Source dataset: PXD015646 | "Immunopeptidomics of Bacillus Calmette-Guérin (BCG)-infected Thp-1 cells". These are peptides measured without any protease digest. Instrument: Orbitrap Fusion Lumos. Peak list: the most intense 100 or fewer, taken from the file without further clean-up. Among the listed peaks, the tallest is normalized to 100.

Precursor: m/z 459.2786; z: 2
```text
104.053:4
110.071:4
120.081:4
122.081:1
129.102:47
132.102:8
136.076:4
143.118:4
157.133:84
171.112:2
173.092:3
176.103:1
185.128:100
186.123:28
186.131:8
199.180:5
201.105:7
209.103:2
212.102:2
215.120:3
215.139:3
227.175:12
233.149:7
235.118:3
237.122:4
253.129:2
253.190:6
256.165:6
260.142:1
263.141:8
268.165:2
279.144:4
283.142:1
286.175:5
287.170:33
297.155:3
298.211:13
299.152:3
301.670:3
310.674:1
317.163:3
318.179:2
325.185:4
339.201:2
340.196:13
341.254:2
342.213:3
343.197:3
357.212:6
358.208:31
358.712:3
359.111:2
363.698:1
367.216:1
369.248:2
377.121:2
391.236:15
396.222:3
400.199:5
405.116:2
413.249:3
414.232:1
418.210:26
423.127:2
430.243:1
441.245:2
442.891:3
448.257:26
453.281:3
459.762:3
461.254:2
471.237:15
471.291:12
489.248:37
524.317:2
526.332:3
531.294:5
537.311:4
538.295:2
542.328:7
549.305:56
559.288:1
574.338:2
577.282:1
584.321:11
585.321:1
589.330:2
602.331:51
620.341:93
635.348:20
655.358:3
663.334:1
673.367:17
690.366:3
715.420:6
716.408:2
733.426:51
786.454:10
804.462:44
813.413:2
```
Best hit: IAIATGKML
Reliability: 0.99
Mass error: +1.2 ppm | Bonds covered: 8 of 8 | Source protein: Pro-cathepsin H (CTSH, P09668) | Residues whose order the peaks leave open: none
What each peak is: 132.10 y1, 263.14 y2, 391.24 y3, 448.26 y4, 549.31 y5, 620.34 y6, 310.67 y6(2+), 733.43 y7, 367.22 y7(2+), 804.46 y8, 185.13 b2, 298.21 b3, 369.25 b4, 786.45 b8, 531.29 y5-H2O, 602.33 y6-H2O, 301.67 y6-H2O(2+), 715.42 y7-H2O, 358.21 y7-H2O(2+), 157.13 a2, 341.25 a4, 173.09 AT internal, 186.12 GK internal, 256.17 AIA internal, 260.14 KM internal, 268.17 IAT-H2O internal, 286.18 IAT internal, 287.17 TGK internal, 317.16 GKM internal, 343.20 IATG internal, 357.21 AIAT internal, 418.21 TGKM internal, 104.05 imm. M, 186.13 b2 iso1, 358.71 y7-H2O(2+) iso1